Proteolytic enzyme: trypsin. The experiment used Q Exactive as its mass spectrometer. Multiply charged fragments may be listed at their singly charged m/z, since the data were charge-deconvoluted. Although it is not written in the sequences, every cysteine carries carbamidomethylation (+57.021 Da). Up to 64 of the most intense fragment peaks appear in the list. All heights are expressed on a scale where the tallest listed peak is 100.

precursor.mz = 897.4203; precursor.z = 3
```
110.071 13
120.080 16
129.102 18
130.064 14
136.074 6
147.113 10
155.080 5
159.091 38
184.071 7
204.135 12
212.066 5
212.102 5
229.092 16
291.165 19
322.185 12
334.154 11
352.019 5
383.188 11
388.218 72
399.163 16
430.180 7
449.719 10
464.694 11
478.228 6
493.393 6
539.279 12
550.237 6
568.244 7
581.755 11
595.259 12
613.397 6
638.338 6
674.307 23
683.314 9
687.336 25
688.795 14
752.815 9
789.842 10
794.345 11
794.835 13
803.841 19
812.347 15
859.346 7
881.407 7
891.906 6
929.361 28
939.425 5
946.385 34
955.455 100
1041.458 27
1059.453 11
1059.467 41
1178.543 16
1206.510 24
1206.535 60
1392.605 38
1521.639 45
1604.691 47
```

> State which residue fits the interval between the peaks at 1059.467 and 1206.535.
A gap of 147.068 fits phenylalanine (F), residue mass 147.068.

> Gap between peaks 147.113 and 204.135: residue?
The gap amounts to 57.022; the matching residue is glycine (G) at residue mass 57.021.

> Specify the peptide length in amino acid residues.
It has 27 residues.

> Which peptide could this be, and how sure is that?
1. NNGGGHANHSLFWETIGPNGGGQPSGK (confident, 99%)

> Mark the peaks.
m/z 110.071: Imm-H
m/z 120.080: Imm-F
m/z 129.102: y1-H2O
m/z 147.113: y1
m/z 155.080: internal GP
m/z 159.091: Imm-W
m/z 204.135: y2
m/z 212.066: b2-NH3
m/z 212.102: internal PN
m/z 229.092: b2
m/z 291.165: y3
m/z 334.154: internal FW
m/z 388.218: y4
m/z 430.180: b9 2+
m/z 449.719: y10 2+
m/z 464.694: b10-H2O 2+
m/z 478.228: y11 2+
m/z 595.259: b12-NH3 2+
m/z 687.336: y8
m/z 752.815: b14-NH3 2+
m/z 859.346: b9
m/z 881.407: y10-NH3
m/z 929.361: b10-NH3
m/z 946.385: b10
m/z 955.455: y11
m/z 1041.458: b11-H2O
m/z 1059.467: b11
m/z 1178.543: a12
m/z 1206.535: b12
m/z 1392.605: b13
m/z 1521.639: b14
m/z 1604.691: b15-H2O

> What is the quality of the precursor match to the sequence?
By calculation the m/z is 897.4200, which means an error of +0.3 ppm.

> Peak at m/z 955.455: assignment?
m/z 955.455 = y11; the last 11 residues (GPNGGGQPSGK), charge 1+.

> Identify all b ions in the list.
b2, b9, b10, b11, b12, b13 and b14.